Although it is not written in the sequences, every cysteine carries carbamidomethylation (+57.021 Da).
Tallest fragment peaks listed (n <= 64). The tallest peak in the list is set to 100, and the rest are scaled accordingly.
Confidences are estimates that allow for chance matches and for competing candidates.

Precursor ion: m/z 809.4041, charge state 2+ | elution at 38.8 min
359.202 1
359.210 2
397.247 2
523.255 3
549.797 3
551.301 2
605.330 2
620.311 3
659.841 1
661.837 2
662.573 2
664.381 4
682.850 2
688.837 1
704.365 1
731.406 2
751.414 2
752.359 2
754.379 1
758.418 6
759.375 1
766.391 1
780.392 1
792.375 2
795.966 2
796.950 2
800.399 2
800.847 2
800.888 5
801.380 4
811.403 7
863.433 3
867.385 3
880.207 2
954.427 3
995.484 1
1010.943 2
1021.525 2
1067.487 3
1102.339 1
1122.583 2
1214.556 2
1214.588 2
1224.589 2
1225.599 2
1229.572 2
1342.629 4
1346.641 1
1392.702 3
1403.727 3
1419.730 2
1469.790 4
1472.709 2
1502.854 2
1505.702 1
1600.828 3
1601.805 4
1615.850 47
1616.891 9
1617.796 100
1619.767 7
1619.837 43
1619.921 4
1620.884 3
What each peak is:
y6	752.36
y7 +D	867.39
y8 +S	954.43
y9 +L	1067.49
y10 +F	1214.56
y11 +Q	1342.63
b4	551.30
b5 +L	664.38
b6 +S	751.41
b8 +DE	995.48
b10 +SF	1229.57
precursor-H2O^2	800.40
precursor-NH3^2	800.89
precursor	1617.80
Best match: KFQFLSDESFNQK (0.90)
PTMs: none
Calculated monoisotopic mass: 1616.7835 Da
Bond coverage: 8 of 12
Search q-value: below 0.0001
From protein: SH3 domain-containing protein (D1632_08155, A0A3M7LC13)
Protein's organism: Chryseobacterium nematophagum
Observed mass: 1616.794 Da
Stretches of unproven order: K1-F2, S9-F10, N11-K13

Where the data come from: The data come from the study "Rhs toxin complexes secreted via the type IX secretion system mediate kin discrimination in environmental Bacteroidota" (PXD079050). The sample originates from Chryseobacterium nematophagum. Recorded for this sample: material: culture supernatant (secreted proteins); time: overnight culture; extract: TCA precipitation. Digestion enzyme: trypsin. Mass spectrometer used: timsTOF HT.